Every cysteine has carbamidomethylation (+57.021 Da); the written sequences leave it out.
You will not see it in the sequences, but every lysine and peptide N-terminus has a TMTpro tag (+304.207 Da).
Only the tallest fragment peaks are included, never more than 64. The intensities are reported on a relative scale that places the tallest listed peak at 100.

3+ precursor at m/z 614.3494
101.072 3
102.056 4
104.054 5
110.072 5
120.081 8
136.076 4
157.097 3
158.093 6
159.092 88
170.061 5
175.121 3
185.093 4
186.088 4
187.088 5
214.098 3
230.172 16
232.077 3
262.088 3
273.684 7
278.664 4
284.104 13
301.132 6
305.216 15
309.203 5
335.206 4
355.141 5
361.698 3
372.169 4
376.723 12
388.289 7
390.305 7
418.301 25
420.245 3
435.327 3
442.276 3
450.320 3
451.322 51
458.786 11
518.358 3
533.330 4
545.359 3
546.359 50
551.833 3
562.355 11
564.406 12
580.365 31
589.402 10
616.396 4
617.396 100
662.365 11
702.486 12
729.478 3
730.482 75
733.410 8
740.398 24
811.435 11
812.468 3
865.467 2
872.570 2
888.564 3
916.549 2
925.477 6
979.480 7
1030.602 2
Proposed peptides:
#1 LQALWNACEK [near certain]
PTMs: only the fixed ones
Calculated monoisotopic mass: 1840.0162 Da
Error: +5.5 ppm
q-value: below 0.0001
Measured neutral mass: 1840.026 Da
Order not shown by the fragments: none
Fragment assignments: 451.322 y1 | 580.365 y2 | 740.398 y3 | 811.435 y4 | 925.477 y5 | 418.301 b1 | 546.359 b2 | 617.396 b3 | 730.482 b4 | 1030.602 b6 | 562.355 y2-H2O | 361.698 y3-H2O 2+ | 390.305 a1 | 589.402 a3 | 702.486 a4 | 158.093 internal-NA-CO | 186.088 internal-NA | 232.077 internal-AC | 301.132 internal-WN | 372.169 internal-WNA | 101.072 Q immonium | 102.056 E immonium | 159.092 W immonium | 305.216 tag ion

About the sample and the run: The sample originates from Mus musculus. The peptides result from digestion with trypsin. The experiment used Orbitrap Fusion Lumos as its mass spectrometer.